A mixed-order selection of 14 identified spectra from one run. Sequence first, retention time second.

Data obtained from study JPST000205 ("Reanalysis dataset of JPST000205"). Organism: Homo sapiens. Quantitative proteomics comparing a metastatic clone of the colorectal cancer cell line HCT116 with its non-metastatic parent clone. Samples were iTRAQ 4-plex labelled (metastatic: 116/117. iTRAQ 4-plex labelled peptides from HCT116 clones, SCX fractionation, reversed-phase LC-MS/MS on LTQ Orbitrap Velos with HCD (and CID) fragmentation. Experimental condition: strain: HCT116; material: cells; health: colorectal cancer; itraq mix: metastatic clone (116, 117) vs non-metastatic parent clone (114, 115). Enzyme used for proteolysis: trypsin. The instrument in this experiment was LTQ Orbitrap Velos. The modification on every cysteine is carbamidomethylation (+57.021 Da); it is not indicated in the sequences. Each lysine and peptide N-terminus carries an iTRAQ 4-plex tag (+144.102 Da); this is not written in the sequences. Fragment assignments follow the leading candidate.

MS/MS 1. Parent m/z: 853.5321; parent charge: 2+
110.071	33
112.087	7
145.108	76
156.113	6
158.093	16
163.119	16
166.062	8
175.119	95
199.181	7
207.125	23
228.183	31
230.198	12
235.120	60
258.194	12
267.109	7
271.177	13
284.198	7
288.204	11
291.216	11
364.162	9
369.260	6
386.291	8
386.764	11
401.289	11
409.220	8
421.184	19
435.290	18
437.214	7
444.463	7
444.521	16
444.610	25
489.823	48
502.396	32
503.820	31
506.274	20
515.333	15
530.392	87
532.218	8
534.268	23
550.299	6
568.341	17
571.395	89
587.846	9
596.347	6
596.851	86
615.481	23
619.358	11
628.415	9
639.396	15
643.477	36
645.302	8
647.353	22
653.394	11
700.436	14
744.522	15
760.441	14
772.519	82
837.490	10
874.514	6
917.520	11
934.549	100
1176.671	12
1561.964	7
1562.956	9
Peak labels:
- 110.071: Imm-H
- 112.087: Imm-R-17
- 145.108: whole tag
- 158.093: y1-17
- 175.119: y1
- 207.125: int. PH-28
- 230.198: a1
- 235.120: int. PH
- 258.194: b1
- 267.109: int. HE
- 271.177: y2-17
- 284.198: int. GLL
- 288.204: y2
- 364.162: int. EPH
- 386.291: int. KL
- 401.289: y3
- 421.184: int. PHEG
- 437.214: int. HEGL
- 502.396: a2
- 503.820: b6(2+)
- 515.333: int. KLE
- 530.392: b2
- 534.268: int. PHEGL
- 568.341: b7(2+)
- 571.395: y5
- 587.846: b8-18(2+)
- 596.851: b8(2+)
- 615.481: a3
- 643.477: b3
- 647.353: int. PHEGLL
- 653.394: b9(2+)
- 700.436: y6
- 744.522: a4
- 772.519: b4
- 837.490: y7
- 917.520: y8-17
- 934.549: y8
- 1176.671: y10
Best match: LKLEPHEGLLLR
Assignment confidence: 0.99
Recorded at 60.7 min

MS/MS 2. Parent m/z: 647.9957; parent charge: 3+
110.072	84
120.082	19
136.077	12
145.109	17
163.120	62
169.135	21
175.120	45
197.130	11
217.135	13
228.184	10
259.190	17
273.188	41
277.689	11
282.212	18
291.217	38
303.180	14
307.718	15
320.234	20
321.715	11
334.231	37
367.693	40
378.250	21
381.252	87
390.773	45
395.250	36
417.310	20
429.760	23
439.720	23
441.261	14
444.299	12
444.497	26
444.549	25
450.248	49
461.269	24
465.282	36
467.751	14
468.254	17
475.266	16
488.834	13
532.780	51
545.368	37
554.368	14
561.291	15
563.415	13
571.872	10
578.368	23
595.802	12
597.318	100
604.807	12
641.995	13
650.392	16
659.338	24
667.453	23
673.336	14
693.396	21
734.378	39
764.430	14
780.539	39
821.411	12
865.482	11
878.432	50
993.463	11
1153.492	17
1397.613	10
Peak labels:
- 110.072: Imm-H
- 120.082: Imm-F
- 145.109: whole tag
- 175.120: y1
- 273.188: b2(2+)
- 303.180: y2
- 321.715: b3(2+)
- 367.693: y5(2+)
- 395.250: b4(2+)
- 417.310: b1
- 439.720: y7(2+)
- 450.248: y3
- 475.266: b5(2+)
- 532.780: b6(2+)
- 545.368: b2
- 561.291: b7(2+)
- 595.802: b8-18(2+)
- 597.318: y4
- 604.807: b8(2+)
- 641.995: parent-18(3+)
- 673.336: b9(2+)
- 734.378: y5
- 821.411: y6
- 878.432: y7
- 993.463: y8
- 1153.492: y9
- 1397.613: y11
Best match: KQPFCDGSHFFQR
Assignment confidence: 0.99
Probable second peptide in the scan: KHLLPVTTADLSSK/3 at m/z 648.06, with y1 291.217, y2 378.250, y3 465.282, b2 554.368, y4 578.368, b3 667.453, y5 693.396, y6 764.430, b4 780.539, y7 865.482
Recorded at 48.3 min

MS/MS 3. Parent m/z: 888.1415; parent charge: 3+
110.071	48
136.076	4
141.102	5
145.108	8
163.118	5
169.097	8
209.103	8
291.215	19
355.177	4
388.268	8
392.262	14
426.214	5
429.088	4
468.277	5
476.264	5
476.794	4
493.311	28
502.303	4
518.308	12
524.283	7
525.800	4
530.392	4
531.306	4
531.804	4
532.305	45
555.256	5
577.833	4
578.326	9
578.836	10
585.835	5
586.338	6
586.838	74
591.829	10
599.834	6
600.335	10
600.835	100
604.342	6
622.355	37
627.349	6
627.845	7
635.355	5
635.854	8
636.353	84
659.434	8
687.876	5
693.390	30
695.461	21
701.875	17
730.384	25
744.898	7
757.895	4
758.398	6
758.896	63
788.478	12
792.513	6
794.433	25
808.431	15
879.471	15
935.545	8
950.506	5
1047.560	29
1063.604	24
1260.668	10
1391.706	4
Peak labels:
- 110.071: Imm-H
- 141.102: int. PA-28
- 145.108: whole tag
- 169.097: int. PA
- 209.103: int. HA
- 291.215: y1
- 355.177: int. PAW
- 392.262: y2
- 426.214: int. PAWA
- 468.277: b5(2+)
- 493.311: y3
- 524.283: y8(2+)
- 530.392: b2
- 532.305: b6(2+)
- 555.256: int. PAWAE
- 591.829: b7-18(2+)
- 600.835: b7(2+)
- 604.342: y4-18
- 622.355: y4
- 627.349: b8-18(2+)
- 627.845: b8-17(2+)
- 636.353: b8(2+)
- 659.434: b3
- 693.390: y5
- 701.875: b9(2+)
- 730.384: b10(2+)
- 758.896: b11(2+)
- 788.478: b4
- 808.431: b12(2+)
- 879.471: y6
- 935.545: b5
- 950.506: y7
- 1047.560: y8
- 1063.604: b6
- 1260.668: y11
- 1391.706: y12
Best match: LKEEFQHAMGGVPAWAETTK
Assignment confidence: 0.99
Recorded at 87.7 min

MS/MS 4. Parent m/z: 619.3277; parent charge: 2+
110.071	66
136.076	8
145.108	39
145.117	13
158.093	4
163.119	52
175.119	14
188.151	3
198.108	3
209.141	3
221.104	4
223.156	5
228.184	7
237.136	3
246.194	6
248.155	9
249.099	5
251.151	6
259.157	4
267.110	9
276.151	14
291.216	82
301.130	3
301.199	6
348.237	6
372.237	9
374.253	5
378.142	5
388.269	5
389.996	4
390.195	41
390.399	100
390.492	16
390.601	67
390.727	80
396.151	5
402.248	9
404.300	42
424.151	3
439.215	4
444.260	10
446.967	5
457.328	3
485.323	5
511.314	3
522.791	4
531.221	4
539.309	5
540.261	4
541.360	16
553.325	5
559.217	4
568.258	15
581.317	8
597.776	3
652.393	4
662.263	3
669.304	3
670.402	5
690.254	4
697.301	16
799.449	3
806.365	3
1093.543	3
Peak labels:
- 110.071: Imm-H
- 136.076: Imm-Y
- 248.155: a1
- 276.151: b1
- 291.216: y1
- 378.142: int. EEH-18
- 396.151: int. EEH
- 404.300: y2
- 439.215: b2
- 540.261: a3
- 541.360: y3
- 559.217: int. YEEH
- 568.258: b3
- 652.393: y4-18
- 669.304: a4
- 670.402: y4
- 697.301: b4
- 799.449: y5
Best match: MYEEHLK
Assignment confidence: 0.99
Recorded at 26.6 min

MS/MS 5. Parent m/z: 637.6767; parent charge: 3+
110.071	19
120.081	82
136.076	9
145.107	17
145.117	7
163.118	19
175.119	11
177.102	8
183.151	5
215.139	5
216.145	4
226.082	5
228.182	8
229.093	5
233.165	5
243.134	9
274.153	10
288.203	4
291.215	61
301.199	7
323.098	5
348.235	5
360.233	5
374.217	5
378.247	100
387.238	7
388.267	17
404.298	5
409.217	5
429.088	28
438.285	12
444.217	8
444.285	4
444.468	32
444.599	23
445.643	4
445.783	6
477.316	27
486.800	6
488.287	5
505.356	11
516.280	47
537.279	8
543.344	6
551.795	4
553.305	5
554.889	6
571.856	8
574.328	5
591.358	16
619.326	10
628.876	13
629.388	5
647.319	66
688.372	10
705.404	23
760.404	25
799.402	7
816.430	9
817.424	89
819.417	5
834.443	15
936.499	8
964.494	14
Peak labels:
- 120.081: Imm-F
- 215.139: int. LE-28
- 229.093: int. NN
- 243.134: int. LE
- 274.153: b1
- 291.215: y1
- 360.233: y2-18
- 378.247: y2
- 387.238: b2
- 409.217: y6-17(2+)
- 477.316: y3
- 488.287: a3
- 516.280: b3
- 574.328: y4-17
- 591.358: y4
- 619.326: a4
- 647.319: b4
- 688.372: y5-17
- 705.404: y5
- 760.404: b5
- 816.430: y6-18
- 817.424: b6
- 834.443: y6
- 936.499: a7
- 964.494: b7
Best match: ELEMIGFIENNVSK
Assignment confidence: 0.99
Recorded at 108.1 min

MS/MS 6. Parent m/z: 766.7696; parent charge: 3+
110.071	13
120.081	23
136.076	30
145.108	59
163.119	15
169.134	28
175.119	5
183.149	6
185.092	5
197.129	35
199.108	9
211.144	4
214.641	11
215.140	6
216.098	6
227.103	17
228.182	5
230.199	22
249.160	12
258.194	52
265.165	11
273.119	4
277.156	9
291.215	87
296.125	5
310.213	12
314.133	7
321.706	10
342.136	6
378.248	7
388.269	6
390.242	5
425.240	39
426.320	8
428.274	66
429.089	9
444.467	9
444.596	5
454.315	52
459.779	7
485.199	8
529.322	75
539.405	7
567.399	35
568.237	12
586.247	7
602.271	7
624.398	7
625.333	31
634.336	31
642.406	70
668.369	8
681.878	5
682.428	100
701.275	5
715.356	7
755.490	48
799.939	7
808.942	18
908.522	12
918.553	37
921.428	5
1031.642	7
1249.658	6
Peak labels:
- 110.071: Imm-H
- 136.076: Imm-Y
- 145.108: whole tag
- 169.134: int. PV-28
- 197.129: int. PV
- 199.108: int. PE-28
- 214.641: y2(2+)
- 215.140: int. TL
- 216.098: int. NT
- 227.103: int. PE
- 230.199: a1
- 249.160: int. LY-28
- 258.194: b1
- 265.165: y3(2+)
- 273.119: int. GNT
- 277.156: int. LY
- 291.215: y1
- 296.125: int. PES-18
- 310.213: int. PVI
- 314.133: int. PES
- 321.706: y4(2+)
- 378.248: y5(2+)
- 390.242: int. LYI
- 425.240: int. PVID
- 426.320: a3
- 428.274: y2
- 454.315: b3
- 459.779: y6(2+)
- 485.199: int. PESGN
- 529.322: y3
- 539.405: a4
- 567.399: b4
- 586.247: int. PESGNT
- 624.398: y4-18
- 642.406: y4
- 682.428: b5
- 755.490: y5
- 799.939: y13-18(2+)
- 808.942: y13(2+)
- 908.522: b7
- 918.553: y6
- 1031.642: y7
- 1249.658: b11-18
Best match: LPVIDPESGNTLYILTHK
Assignment confidence: 0.99
Recorded at 103.6 min

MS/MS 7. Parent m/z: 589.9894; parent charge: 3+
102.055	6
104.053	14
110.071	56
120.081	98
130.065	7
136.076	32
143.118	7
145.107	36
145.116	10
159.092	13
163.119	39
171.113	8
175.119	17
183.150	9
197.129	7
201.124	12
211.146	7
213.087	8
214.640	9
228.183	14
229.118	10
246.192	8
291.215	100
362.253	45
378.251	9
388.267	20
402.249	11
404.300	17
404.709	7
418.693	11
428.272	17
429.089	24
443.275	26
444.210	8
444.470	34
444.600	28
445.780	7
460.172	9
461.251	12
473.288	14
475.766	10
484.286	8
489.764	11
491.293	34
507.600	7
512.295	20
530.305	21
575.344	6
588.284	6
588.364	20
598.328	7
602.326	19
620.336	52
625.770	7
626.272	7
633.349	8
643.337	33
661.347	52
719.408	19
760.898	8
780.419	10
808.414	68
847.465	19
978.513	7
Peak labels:
- 102.055: Imm-E
- 104.053: Imm-M
- 120.081: Imm-F
- 143.118: int. AV-28
- 171.113: int. AV
- 201.124: int. VE-28
- 229.118: int. VE
- 291.215: y1
- 362.253: y2
- 443.275: b3
- 473.288: y3-18
- 491.293: y3
- 512.295: b4-18
- 530.305: b4
- 602.326: y4-18
- 620.336: y4
- 633.349: a5
- 643.337: b5-18
- 661.347: b5
- 719.408: y5
- 780.419: a6
- 808.414: b6
- 847.465: y7
- 978.513: b8
Best match: QAVSMFLGAVEEAK
Assignment confidence: 0.99
Recorded at 105.5 min

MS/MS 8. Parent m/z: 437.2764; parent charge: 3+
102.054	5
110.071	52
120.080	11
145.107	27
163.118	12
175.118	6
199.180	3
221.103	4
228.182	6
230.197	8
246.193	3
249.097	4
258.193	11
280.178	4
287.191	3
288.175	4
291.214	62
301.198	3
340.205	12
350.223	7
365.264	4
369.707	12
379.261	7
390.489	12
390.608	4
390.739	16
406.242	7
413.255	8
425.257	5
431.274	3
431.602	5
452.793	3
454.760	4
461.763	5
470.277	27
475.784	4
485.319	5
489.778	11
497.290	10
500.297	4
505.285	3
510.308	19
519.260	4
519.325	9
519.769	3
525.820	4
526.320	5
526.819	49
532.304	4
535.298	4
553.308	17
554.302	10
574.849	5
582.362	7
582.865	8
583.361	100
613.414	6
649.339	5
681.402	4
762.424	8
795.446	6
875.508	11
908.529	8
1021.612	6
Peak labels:
- 120.080: Imm-F
- 145.107: whole tag
- 230.197: a1
- 258.193: b1
- 291.214: y1
- 379.261: b4(2+)
- 406.242: y2
- 413.255: y4(2+)
- 431.274: parent-18(3+)
- 431.602: parent-17(3+)
- 452.793: b5(2+)
- 461.763: y5-17(2+)
- 470.277: y5(2+)
- 485.319: b3
- 510.308: b6(2+)
- 526.819: y6(2+)
- 535.298: y3-18
- 553.308: y3
- 649.339: int. NKFD
Best match: LLNKFDK
Assignment confidence: 0.99
Recorded at 46.3 min

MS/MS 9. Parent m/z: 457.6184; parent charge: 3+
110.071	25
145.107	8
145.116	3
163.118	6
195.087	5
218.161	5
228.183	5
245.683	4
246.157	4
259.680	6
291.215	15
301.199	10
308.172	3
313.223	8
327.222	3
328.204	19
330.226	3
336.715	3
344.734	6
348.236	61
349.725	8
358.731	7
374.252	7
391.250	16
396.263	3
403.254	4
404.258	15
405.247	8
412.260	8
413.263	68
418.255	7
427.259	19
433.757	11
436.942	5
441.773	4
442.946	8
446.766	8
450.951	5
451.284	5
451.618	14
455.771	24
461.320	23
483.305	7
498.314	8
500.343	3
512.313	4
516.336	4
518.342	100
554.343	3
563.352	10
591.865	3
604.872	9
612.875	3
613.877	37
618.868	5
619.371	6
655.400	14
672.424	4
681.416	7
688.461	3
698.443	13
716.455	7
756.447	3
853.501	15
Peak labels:
- 110.071: Imm-H
- 195.087: int. HG
- 218.161: a1
- 246.157: b1
- 259.680: b2(2+)
- 291.215: y1
- 308.172: int. HGI
- 328.204: y5(2+)
- 330.226: y2-18
- 348.236: y2
- 349.725: b4-18(2+)
- 358.731: b4(2+)
- 418.255: b5-18(2+)
- 427.259: b5(2+)
- 446.766: b6-18(2+)
- 451.618: parent-18(3+)
- 455.771: b6(2+)
- 461.320: y3
- 500.343: b2-18
- 512.313: b7(2+)
- 518.342: y4
- 554.343: y8-18(2+)
- 563.352: y8(2+)
- 655.400: y5
- 688.461: a4
- 698.443: b4-18
- 716.455: b4
- 756.447: y6
Best match: TKPTHGIGK
Assignment confidence: 0.99
Recorded at 8.4 min

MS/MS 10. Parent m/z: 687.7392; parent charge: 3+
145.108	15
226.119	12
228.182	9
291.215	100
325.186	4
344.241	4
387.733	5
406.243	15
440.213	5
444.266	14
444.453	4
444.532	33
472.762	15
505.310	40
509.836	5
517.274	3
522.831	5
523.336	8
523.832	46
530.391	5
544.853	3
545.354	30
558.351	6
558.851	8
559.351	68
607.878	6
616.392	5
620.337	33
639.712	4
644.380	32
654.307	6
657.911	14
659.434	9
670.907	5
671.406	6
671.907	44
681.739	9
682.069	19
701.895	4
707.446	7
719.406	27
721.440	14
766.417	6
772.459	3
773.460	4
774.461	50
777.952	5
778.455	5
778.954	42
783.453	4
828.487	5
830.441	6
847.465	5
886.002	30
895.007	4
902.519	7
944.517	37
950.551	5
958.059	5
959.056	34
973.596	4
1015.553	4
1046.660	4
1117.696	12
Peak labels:
- 145.108: whole tag
- 226.119: int. PQ
- 291.215: y1
- 325.186: int. PQV
- 344.241: int. KA
- 387.733: b4(2+)
- 406.243: y2
- 440.213: int. PQVD
- 472.762: y7(2+)
- 505.310: y3
- 517.274: int. KED
- 523.832: b5(2+)
- 530.391: b2
- 559.351: b6(2+)
- 607.878: b7(2+)
- 620.337: y4
- 644.380: y9(2+)
- 654.307: int. PQVDVD
- 659.434: b3
- 671.907: b8(2+)
- 681.739: parent-18(3+)
- 682.069: parent-17(3+)
- 701.895: y10(2+)
- 719.406: y5
- 721.440: b9(2+)
- 766.417: y11(2+)
- 774.461: b4
- 778.954: b10(2+)
- 828.487: b11(2+)
- 830.441: y6-17
- 847.465: y6
- 886.002: b12(2+)
- 902.519: y12(2+)
- 944.517: y7
- 1015.553: y8
- 1046.660: b5
- 1117.696: b6
Best match: LKEDKAPQVDVDK
Assignment confidence: 0.99
Recorded at 31.5 min

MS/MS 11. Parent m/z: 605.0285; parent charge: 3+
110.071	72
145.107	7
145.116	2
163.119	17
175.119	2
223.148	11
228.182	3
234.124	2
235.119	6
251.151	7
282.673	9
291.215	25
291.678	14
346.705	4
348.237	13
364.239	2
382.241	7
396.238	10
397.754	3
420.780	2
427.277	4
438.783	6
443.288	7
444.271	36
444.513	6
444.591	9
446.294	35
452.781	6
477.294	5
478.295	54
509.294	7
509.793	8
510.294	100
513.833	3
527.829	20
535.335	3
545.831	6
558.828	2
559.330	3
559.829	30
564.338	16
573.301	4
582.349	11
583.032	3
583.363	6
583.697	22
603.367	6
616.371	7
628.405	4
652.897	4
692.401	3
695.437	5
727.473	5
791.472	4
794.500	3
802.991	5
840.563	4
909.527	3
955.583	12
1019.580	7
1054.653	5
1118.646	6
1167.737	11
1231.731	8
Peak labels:
- 110.071: Imm-H
- 223.148: y3(2+)
- 235.119: int. HP
- 251.151: int. LH
- 291.215: y1
- 291.678: y4(2+)
- 346.705: b3(2+)
- 348.237: y2
- 396.238: b4(2+)
- 397.754: y6(2+)
- 427.277: y3-18
- 444.271: b5-17(2+)
- 452.781: b5(2+)
- 510.294: b6(2+)
- 559.829: b7(2+)
- 564.338: y4-18
- 582.349: y4
- 583.697: parent-64(3+)
- 616.371: b8(2+)
- 628.405: b3-64
- 692.401: b3
- 695.437: y5
- 727.473: b4-64
- 791.472: b4
- 794.500: y6
- 909.527: y7
- 955.583: b6-64
- 1019.580: b6
- 1054.653: b7-64
- 1118.646: b7
- 1167.737: b8-64
- 1231.731: b8
Best match: KQM[+15.9949]VIDVLHPGK
Assignment confidence: 0.99
Recorded at 41.1 min

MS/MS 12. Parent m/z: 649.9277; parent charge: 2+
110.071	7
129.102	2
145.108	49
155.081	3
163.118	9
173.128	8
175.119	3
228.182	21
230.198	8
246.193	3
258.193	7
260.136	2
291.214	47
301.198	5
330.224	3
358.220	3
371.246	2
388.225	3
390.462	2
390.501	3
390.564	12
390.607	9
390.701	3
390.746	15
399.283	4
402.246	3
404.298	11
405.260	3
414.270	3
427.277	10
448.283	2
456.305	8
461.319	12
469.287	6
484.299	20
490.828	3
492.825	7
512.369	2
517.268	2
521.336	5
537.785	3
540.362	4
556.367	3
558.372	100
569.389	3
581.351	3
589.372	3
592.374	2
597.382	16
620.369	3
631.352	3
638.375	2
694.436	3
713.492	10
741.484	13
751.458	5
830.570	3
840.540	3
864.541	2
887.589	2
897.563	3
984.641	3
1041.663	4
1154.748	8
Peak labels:
- 145.108: whole tag
- 155.081: int. GP
- 230.198: a1
- 258.193: b1
- 291.214: y1
- 330.224: int. GK
- 371.246: b5(2+)
- 404.298: y2
- 427.277: int. PGK
- 448.283: b7(2+)
- 461.319: y3
- 469.287: b4
- 484.299: int. GPGK
- 492.825: y7(2+)
- 521.336: y8(2+)
- 540.362: y4-18
- 558.372: y4
- 581.351: int. PGKPG
- 694.436: int. PGKPGL
- 713.492: a5
- 741.484: b5
- 830.570: y5
- 887.589: y6
- 984.641: y7
- 1041.663: y8
Best match: LGPGKPGLK
Assignment confidence: 0.99
Recorded at 27.8 min

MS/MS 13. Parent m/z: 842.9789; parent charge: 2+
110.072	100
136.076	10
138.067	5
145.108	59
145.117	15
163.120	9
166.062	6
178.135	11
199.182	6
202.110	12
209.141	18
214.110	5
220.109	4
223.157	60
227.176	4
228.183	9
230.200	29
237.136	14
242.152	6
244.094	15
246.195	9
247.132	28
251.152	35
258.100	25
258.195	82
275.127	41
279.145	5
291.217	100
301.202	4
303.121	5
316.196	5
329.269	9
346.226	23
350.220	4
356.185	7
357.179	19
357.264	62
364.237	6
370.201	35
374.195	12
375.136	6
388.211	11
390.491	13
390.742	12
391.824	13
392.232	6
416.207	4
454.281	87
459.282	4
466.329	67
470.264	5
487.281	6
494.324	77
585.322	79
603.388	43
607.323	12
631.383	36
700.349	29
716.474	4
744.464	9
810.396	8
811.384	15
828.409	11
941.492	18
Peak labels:
- 110.072: Imm-H
- 136.076: Imm-Y
- 199.182: int. IL-28
- 209.141: int. VH-28
- 223.157: int. HI-28
- 227.176: int. IL
- 230.200: a1
- 237.136: int. VH
- 242.152: int. LQ
- 244.094: int. QD
- 247.132: int. HH-28
- 251.152: int. HI
- 258.195: b1
- 275.127: int. HH
- 291.217: y1
- 329.269: a2
- 357.179: int. LQD
- 357.264: b2
- 364.237: int. HIL
- 374.195: int. VHH
- 375.136: int. QDM
- 388.211: int. HHI
- 454.281: y2
- 466.329: a3
- 470.264: int. ILQD
- 487.281: int. VHHI
- 494.324: b3
- 585.322: y3
- 603.388: a4
- 631.383: b4
- 700.349: y4
- 716.474: a5
- 744.464: b5
- 810.396: y5-18
- 811.384: y5-17
- 828.409: y5
- 941.492: y6
Best match: LVHHILQDMYK
Assignment confidence: 0.99
Recorded at 61.6 min

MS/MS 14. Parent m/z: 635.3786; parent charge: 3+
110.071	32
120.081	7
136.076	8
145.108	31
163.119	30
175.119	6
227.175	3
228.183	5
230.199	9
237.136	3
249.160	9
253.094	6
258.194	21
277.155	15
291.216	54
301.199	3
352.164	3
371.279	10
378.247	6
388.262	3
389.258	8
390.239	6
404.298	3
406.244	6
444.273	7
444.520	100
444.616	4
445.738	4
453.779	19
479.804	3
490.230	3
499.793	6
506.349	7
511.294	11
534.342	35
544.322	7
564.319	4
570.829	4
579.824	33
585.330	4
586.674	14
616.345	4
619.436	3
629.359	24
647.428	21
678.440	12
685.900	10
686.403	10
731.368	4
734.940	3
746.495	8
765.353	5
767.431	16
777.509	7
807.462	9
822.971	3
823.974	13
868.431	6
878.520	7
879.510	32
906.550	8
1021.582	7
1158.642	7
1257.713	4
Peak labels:
- 110.071: Imm-H
- 136.076: Imm-Y
- 145.108: whole tag
- 230.199: a1
- 237.136: int. VH
- 249.160: int. IY-28
- 253.094: int. HD
- 258.194: b1
- 277.155: int. IY
- 291.216: y1
- 352.164: int. VHD
- 371.279: b2
- 389.258: y4(2+)
- 390.239: int. IYI
- 406.244: y2
- 453.779: y5(2+)
- 499.793: b7(2+)
- 506.349: a3
- 511.294: y6(2+)
- 534.342: b3
- 564.319: b8(2+)
- 579.824: y7(2+)
- 616.345: int. DEVK
- 619.436: a4
- 629.359: y8(2+)
- 647.428: b4
- 678.440: y3
- 685.900: y9(2+)
- 686.403: y9(2+) M+1
- 746.495: b5
- 767.431: y10(2+)
- 777.509: y4
- 807.462: b11(2+)
- 823.974: y11(2+)
- 906.550: y5
- 1021.582: y6
- 1158.642: y7
- 1257.713: y8
Best match: IIYIVHDEVKDK
Assignment confidence: 0.99
Recorded at 58.7 min